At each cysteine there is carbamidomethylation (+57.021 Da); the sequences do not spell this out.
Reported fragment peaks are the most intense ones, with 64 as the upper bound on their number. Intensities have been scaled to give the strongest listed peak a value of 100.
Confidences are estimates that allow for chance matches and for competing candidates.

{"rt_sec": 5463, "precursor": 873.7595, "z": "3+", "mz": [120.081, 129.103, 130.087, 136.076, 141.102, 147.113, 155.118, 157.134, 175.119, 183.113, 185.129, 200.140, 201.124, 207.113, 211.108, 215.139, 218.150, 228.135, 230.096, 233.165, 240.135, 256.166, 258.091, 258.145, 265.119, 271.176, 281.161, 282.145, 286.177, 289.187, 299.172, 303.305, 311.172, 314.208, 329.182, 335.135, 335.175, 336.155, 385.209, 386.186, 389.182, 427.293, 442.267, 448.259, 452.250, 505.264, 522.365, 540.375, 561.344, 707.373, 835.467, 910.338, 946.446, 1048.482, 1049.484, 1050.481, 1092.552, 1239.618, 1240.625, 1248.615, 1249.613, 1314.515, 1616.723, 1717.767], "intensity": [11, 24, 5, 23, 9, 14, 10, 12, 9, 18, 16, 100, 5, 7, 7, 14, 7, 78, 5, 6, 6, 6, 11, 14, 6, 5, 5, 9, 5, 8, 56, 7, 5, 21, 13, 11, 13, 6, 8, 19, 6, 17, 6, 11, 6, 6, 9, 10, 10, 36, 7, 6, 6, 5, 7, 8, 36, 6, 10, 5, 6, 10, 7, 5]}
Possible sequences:
1) NIAITGVAYTSECFPCKPGTYAAK 0.90
PTMs: only the fixed ones
Molecular formula: C116H179N29O36S2
Monoisotopic mass: 2618.2509 Da
Share of listed intensity explained: 67%
Protein's organism: Mus musculus
Measured neutral mass: 2618.257 Da
Ions assigned:
* 120.08 = Imm-F
* 129.10 = y1-H2O
* 130.09 = y1-NH3
* 136.08 = Imm-Y
* 147.11 = y1
* 157.13 = internal-IA-CO
* 185.13 = internal-IA
* 200.14 = a2
* 201.12 = y2-NH3
* 211.11 = b2-NH3
* 215.14 = internal-IT
* 218.15 = y2
* 228.14 = b2
* 230.10 = internal-PC-CO
* 240.14 = internal-TGV-H2O
* 258.09 = internal-PC
* 258.15 = internal-TGV
* 265.12 = internal-YT
* 271.18 = a3
* 281.16 = b3-H2O
* 282.15 = b3-NH3
* 286.18 = internal-AIT
* 289.19 = y3
* 299.17 = b3
* 329.18 = internal-TGVA
* 336.16 = internal-AYT
* 386.19 = internal-PCK
* 452.25 = y4
* 707.37 = y7
* 835.47 = y8
* 1092.55 = y10
* 1239.62 = y11

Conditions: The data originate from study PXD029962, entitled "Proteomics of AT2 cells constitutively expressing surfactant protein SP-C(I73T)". This one is from Mus musculus. The sample: strain: C57BL/6J; material: isolated lung alveolar type 2 cells; genotype: Sftpc I73T knock-in with Emc3 deletion in AT2 cells (I73T/CreERT;Emc3 flox/flox). Proteolytic enzyme: trypsin. These are HCD spectra acquired on Q Exactive HF.